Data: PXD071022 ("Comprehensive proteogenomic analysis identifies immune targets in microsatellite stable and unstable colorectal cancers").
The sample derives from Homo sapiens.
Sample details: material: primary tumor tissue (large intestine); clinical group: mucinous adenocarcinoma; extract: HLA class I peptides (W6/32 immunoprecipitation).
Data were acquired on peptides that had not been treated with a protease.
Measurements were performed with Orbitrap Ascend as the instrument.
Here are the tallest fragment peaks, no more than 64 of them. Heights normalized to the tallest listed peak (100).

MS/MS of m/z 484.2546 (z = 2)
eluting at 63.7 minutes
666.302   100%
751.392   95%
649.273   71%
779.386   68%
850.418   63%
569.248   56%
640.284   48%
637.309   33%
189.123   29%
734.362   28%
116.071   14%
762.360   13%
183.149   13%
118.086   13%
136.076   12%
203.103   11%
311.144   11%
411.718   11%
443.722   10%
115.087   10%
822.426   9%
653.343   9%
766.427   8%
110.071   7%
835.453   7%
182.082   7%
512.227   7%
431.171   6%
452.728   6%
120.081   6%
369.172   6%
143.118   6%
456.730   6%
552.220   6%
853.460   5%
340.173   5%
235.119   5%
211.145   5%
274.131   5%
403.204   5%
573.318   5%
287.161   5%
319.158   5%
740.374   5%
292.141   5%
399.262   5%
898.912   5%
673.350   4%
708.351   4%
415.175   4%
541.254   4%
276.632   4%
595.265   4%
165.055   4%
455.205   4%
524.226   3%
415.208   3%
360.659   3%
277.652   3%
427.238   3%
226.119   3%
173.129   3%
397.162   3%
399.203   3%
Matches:
* GPHYNPLAV, probability 99%
Modifications: none; Formula: C45H66N12O12; Monoisotopic mass: 966.4923 Da; Precursor mass error: +2.4 ppm; Intensity explained: 64%; Taxon: Homo sapiens; Measured neutral mass: 966.495 Da
Fragment assignments: 110.071 = imm(H), 118.086 = y1, 136.076 = imm(Y), 183.149 = int PL-CO, 189.123 = y2, 211.145 = int PL, 235.119 = int PH, 274.131 = b3-H2O, 292.141 = b3, 399.262 = y4, 415.175 = int HYN, 455.205 = b4, 512.227 = int PHYN, 541.254 = a5, 552.220 = b5-NH3, 569.248 = b5, 649.273 = b6-NH3, 666.302 = b6, 751.392 = a7, 762.360 = b7-NH3, 779.386 = b7, 822.426 = a8, 850.418 = b8